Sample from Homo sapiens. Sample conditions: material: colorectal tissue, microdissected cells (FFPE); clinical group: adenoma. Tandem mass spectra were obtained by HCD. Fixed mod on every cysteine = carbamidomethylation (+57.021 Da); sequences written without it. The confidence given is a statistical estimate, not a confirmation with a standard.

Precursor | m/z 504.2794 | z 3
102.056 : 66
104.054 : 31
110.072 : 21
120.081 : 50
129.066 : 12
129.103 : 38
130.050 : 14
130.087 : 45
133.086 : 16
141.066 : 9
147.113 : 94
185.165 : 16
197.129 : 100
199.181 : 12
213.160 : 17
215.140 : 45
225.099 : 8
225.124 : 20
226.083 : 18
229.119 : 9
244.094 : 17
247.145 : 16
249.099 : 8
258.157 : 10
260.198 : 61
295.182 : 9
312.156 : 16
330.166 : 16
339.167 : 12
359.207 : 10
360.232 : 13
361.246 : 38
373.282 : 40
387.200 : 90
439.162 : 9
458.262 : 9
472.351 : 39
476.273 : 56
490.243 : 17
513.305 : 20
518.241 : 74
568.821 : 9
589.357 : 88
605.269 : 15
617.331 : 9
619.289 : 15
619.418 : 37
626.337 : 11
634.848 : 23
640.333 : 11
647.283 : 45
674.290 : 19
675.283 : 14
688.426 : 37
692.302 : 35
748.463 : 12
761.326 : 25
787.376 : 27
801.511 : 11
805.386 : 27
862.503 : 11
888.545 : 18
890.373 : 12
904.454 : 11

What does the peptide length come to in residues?
13 residues in total.

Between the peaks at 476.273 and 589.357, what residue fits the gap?
The match is leucine or isoleucine (L/I): gap 113.084, residue mass 113.084.

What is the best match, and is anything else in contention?
1. ELNEHSLVIDTLK | 99%

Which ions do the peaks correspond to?
| m/z | ion |
|---|---|
| 147.113 | y1 |
| 260.198 | y2 |
| 361.246 | y3 |
| 476.273 | y4 |
| 589.357 | y5 |
| 295.182 | y5 2+ |
| 688.426 | y6 |
| 801.511 | y7 |
| 888.545 | y8 |
| 513.305 | y9 2+ |
| 634.848 | y11 2+ |
| 129.103 | y1-H2O |
| 130.087 | y1-NH3 |
| 458.262 | y4-H2O |
| 568.821 | y10-H2O 2+ |
| 626.337 | y11-NH3 2+ |
| 225.124 | b2-H2O |
| 339.167 | b3-H2O |
| 605.269 | b5-H2O |
| 692.302 | b6-H2O |
| 805.386 | b7-H2O |
| 904.454 | b8-H2O |
| 102.056 | a1 |
| 215.140 | a2 |
| 185.165 | int(LV-CO) |
| 213.160 | int(LV) |
| 225.099 | int(HS) |
| 226.083 | int(NE-H2O) |
| 229.119 | int(ID) |
| 244.094 | int(NE) |
| 312.156 | int(IDT-H2O) |
| 330.166 | int(IDT) |
| 110.072 | imm(H) |

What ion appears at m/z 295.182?
m/z 295.182 is assigned as y5 2+, that is, the last 5 residues (IDTLK), charge 2+.

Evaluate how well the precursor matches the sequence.
With a calculated m/z of 504.2752, the error comes to +8.3 ppm.